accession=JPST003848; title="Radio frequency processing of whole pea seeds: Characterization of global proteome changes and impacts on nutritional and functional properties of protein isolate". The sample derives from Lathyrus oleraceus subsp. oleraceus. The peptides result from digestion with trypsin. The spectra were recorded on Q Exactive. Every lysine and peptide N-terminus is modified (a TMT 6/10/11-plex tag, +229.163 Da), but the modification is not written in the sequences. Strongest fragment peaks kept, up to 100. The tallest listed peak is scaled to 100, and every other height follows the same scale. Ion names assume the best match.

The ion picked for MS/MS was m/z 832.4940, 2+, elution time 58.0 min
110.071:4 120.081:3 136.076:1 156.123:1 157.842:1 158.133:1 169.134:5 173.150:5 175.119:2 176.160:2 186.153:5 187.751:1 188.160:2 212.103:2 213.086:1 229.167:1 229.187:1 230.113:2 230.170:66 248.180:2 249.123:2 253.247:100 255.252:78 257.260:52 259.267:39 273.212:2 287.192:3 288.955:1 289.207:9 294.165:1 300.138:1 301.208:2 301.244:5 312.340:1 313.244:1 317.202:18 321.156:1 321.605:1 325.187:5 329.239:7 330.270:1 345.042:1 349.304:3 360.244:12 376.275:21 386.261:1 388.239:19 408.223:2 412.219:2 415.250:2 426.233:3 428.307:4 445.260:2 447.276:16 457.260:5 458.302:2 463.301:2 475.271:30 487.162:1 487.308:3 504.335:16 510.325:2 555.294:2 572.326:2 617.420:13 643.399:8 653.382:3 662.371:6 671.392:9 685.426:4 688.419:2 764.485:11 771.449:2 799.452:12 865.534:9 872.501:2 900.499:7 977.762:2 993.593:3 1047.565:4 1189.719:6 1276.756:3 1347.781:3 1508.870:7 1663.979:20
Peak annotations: 376.275: y1 +K, 504.335: y2 +Q, 617.420: y3 +L, 764.485: y4 +F, 865.534: y5 +T, 993.593: y6 +Q, 1189.719: y8 +PV, 1276.756: y9 +S, 1347.781: y10 +A, 317.202: b1 +S, 388.239: b2 +A, 475.271: b3 +S, 572.326: b4 +P, 671.392: b5 +V, 799.452: b6 +Q, 900.499: b7 +T, 1047.565: b8 +F, 487.308: y2-NH3, 457.260: b3-H2O, 653.382: b5-H2O, 289.207: a1, 360.244: a2, 447.276: a3, 643.399: a5, 872.501: a7, 1663.979: parent, 325.187: PVQ internal, 412.219: SPVQ internal, 426.233: PVQT internal, 120.081: imm(F), 230.170: tag ion
Call: SASPVQTFLQK - 99%
PTMs: only the fixed ones
Backbone bonds with an ion: 10 of 10
Protein's organism: Pisum sativum
Order taken from the database: none